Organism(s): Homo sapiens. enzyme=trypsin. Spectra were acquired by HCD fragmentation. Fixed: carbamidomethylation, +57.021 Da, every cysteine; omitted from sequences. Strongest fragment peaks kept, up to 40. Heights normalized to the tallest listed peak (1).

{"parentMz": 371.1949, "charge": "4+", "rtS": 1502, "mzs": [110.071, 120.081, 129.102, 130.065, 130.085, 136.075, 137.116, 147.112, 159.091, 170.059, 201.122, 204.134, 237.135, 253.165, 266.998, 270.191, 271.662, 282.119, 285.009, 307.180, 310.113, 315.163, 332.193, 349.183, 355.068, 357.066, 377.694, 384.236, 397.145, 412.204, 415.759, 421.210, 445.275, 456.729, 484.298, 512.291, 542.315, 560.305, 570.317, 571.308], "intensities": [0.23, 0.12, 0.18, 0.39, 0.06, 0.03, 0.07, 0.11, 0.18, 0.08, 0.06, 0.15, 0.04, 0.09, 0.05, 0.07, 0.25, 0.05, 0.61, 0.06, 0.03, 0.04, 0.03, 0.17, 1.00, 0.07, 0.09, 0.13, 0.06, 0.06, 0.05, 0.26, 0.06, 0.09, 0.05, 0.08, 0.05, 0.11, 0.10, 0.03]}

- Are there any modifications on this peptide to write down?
  No modifications to list.

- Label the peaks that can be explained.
  147.112 = y1 +K | 204.134 = y2 +G | 332.193 = y3 +Q | 445.275 = y4 +L | 560.305 = y5 +D | 349.183 = y6^2 +H | 377.694 = y7^2 +G | 421.210 = y8^2 +S | 456.729 = y9^2 +A | 270.191 = b2 +LR | 384.236 = b3 +N | 570.317 = b4 +W | 129.102 = y1-H2O | 130.085 = y1-NH3 | 315.163 = y3-NH3 | 412.204 = y8-H2O^2 | 253.165 = b2-NH3 | 542.315 = a4 | 282.119 = SGH internal | 310.113 = GHD internal | 397.145 = SGHD internal | 110.071 = imm(H) | 159.091 = imm(W)

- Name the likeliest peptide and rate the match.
  LRNWASGHDLQGK (99%)

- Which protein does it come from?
  NADH dehydrogenase [ubiquinone] 1 alpha subcomplex subunit 7 (NDUFA7, O95182), residues 11 to 23.

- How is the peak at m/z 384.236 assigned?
  m/z 384.236 is assigned as b3, that is, the first 3 residues (LRN), charge 1+.